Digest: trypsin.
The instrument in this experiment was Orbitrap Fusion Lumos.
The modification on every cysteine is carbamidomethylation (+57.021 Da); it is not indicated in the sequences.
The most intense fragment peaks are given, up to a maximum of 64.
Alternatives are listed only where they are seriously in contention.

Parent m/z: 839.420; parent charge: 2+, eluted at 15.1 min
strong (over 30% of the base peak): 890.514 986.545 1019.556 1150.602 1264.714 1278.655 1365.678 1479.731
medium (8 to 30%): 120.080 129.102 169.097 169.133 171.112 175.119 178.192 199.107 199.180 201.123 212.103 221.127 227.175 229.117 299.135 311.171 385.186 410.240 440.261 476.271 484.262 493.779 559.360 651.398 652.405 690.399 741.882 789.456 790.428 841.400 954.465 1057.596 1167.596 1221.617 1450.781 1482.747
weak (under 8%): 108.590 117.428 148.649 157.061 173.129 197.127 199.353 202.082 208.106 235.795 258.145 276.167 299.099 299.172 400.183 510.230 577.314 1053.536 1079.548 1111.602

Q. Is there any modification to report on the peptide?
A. No modifications to list.

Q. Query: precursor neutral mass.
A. 1676.825 Da; that is (m/z − 1.00728) times 2.

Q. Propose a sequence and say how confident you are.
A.
#1 TPNSGAMETVMGLITR [firm, 99%]

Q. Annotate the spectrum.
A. 1150.602 (y10), 890.514 (y8), 1019.556 (y9), 1278.655 (y12), 1365.678 (y13), 1479.731 (y14), 201.123 (int(TV)), 690.399 (y6), 171.112 (a2), 227.175 (int(LI)), 199.107 (b2), 199.180 (int(LI-CO)), 175.119 (y1), 789.456 (y7), 299.135 (int(PNS)), 559.360 (y5), 212.103 (int(PN)), 510.230 (b6-H2O), 276.167 (y2), 400.183 (b4), 202.082 (int(NS)), 173.129 (int(TV-CO))

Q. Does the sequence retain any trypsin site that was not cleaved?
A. Zero missed sites.